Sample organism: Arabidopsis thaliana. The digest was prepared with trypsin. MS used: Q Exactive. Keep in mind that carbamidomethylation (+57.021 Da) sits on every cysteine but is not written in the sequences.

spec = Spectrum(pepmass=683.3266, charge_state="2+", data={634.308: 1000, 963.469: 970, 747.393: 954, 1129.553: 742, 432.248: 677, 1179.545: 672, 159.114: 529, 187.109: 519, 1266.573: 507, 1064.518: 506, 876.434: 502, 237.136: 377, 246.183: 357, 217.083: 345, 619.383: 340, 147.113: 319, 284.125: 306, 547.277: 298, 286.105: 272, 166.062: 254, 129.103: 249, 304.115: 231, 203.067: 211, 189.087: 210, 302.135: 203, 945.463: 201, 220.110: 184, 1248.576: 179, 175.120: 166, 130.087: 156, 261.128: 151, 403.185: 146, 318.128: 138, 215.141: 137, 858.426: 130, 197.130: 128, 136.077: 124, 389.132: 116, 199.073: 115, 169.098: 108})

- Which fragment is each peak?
  y1+ (147.113), y2+ (246.183), y4+ (432.248), y5+ (547.277), y6+ (634.308), y7+ (747.393), y8+ (876.434), y9+ (963.469), y10+ (1064.518), y11+ (1179.545), y12+ (1266.573), b2+ (187.109), b3+ (302.135), b4+ (403.185), y1-H2O+ (129.103), y1-NH3+ (130.087), y8-H2O+ (858.426), y9-H2O+ (945.463), y12-H2O+ (1248.576), b2-H2O+ (169.098), b3-H2O+ (284.125), a2+ (159.114), int TS (189.087), int DT-H2O (199.073), int SD (203.067), int DT (217.083), int SDT-H2O (286.105), int SDT (304.115), int SDGE (389.132)

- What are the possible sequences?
  VSDTSELSDGEVK
Probability correct: 0.99

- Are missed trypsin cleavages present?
  Count: 0.